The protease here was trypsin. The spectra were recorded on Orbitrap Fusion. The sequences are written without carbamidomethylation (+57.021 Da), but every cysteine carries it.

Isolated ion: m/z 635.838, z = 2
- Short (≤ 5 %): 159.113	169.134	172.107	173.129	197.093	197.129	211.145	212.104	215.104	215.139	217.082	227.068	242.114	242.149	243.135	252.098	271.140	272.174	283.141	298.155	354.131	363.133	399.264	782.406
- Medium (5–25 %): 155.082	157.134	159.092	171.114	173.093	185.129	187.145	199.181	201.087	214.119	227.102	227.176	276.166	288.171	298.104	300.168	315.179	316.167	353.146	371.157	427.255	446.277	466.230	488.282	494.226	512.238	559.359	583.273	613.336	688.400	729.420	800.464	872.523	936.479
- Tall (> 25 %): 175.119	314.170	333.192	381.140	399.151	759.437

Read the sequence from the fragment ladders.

At charge 2+, a precursor m/z of 635.838 gives a neutral mass of 1269.661 Da.

y fragments, read from the C-terminus, starting with one water and one proton (19.018):
y2 333.192: +314.174 = possibly K + W (order not shown)
y3 446.277: +113.085 = L/I
y4 559.359: +113.082 = L/I
y5 688.400: +129.041 = E
y6 759.437: +71.037 = A
y7 872.523: +113.086 = L/I
From the final y ion to the full peptide (MH+): 398.15 = a gap, left open

b fragments, read from the N-terminus, starting with one proton (1.007):
b? 227.068: +226.061 = a gap, left open
b? 298.104: +71.036 = A
b? 399.151: +101.047 = T
b? 512.238: +113.087 = L/I
b? 583.273: +71.035 = A

Combined: [gap 226.061]ATLAELL[gap 314.174]. These steps give only the mass of each gap. L is written for L/I.

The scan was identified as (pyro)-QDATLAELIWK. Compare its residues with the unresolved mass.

(pyro)-QD accounts for the 226.061 gap (calc. 226.059).
WK accounts for the 314.174 gap (calc. 314.174).
Calculated mass 1269.661 Da; observed 1269.661 Da.

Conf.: 0.99
Peak labels: y2 333.192, y3 446.277, y4 559.359, y5 688.400, y6 759.437, y7 872.523, b2 227.068, b3 298.104, b4 399.151, b5 512.238, b6 583.273, y2-H2O 315.179, y2-NH3 316.167, b4-H2O 381.140, b5-H2O 494.226, a4 371.157, int. AT-H2O 155.082, int. LA-CO 157.134, int. AT 173.093, int. LA 185.129, int. TL-CO 187.145, int. TL-H2O 197.129, int. LI-CO 199.181, int. AE 201.087, int. TL 215.139, int. LI 227.176, int. EL 243.135, int. LAE 314.170, int. LAEL 427.255, imm(W) 159.092